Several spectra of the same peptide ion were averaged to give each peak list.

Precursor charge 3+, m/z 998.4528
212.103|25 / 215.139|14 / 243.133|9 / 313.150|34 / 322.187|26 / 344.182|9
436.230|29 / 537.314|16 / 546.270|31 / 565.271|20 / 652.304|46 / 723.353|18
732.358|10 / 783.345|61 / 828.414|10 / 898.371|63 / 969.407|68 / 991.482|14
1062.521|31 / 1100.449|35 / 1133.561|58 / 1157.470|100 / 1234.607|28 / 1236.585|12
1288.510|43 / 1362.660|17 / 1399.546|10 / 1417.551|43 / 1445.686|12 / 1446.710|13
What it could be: {"ISQEVRDYAATQTIEMGMADMSENFR": "99%"}
PTMs: none
Formula: C124H197N35O45S3
Theoretical neutral mass: 2992.3365 Da
Share of listed intensity explained: 84%
Source protein: Phosphomethylpyrimidine synthase (thiC, P30136)
Location: 593-618
Matched peaks:
ion	m/z
y(2)	322.187
y(3)	436.230
y(4)	565.271
y(5)	652.304
y(6)	783.345
y(7)	898.371
y(8)	969.407
y(9)	1100.449
y(10)	1157.470
y(11)	1288.510
y(12)	1417.551
b(7)	828.414
b(8)	991.482
b(9)	1062.521
b(10)	1133.561
b(11)	1234.607
b(12)	1362.660
b(13)^2	732.358
y(12)-H2O	1399.546
b(13)-H2O^2	723.353
int(TI)	215.139
int(IE)	243.133
int(TIE)	344.182

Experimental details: Sample organism: Escherichia coli. Fragmented using HCD.